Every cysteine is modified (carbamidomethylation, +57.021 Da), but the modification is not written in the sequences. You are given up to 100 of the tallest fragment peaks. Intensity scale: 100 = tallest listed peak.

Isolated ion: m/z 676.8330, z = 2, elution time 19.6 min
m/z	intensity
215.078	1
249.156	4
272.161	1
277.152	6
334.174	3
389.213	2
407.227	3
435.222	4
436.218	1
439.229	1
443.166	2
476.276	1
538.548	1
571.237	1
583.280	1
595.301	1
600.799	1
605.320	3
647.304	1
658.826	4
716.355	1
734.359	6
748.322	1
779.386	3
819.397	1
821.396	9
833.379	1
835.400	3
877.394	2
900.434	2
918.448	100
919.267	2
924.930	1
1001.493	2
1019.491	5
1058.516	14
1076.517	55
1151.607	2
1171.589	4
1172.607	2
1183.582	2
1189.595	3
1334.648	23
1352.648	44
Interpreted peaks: y8 = 918.448 | y10 = 1076.517 | y10-H2O = 1058.516 | y7 = 821.396 | b2 = 277.152 | y6 = 734.359 | y9 = 1019.491 | a2 = 249.156 | b4 = 435.222 | y11-H2O = 1171.589 | b3 = 334.174 | y5 = 605.320 | a4 = 407.227 | y11 = 1189.595 | y8-H2O = 900.434 | y9-H2O = 1001.493 | b8 = 877.394 | y11 2+ = 595.301 | y4 = 476.276 | y6-H2O = 716.355
Interpretation: YLGTPSEETLSR [near certain, 99%]
Modified residues: none | Chemical formula: C58H93N15O22 | Mass error: -7.8 ppm | Bonds covered: 8 of 11 | Precursor neutral mass: 1351.651 Da | Stretches of unproven order: T9-R12

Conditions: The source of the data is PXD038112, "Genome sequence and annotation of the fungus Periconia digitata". The sample analysed here came from Periconia digitata. The sample: strain: Y3 (CNCM I-4278); material: mycelium. The peptides come from proteins digested with trypsin. Spectra from timsTOF Pro.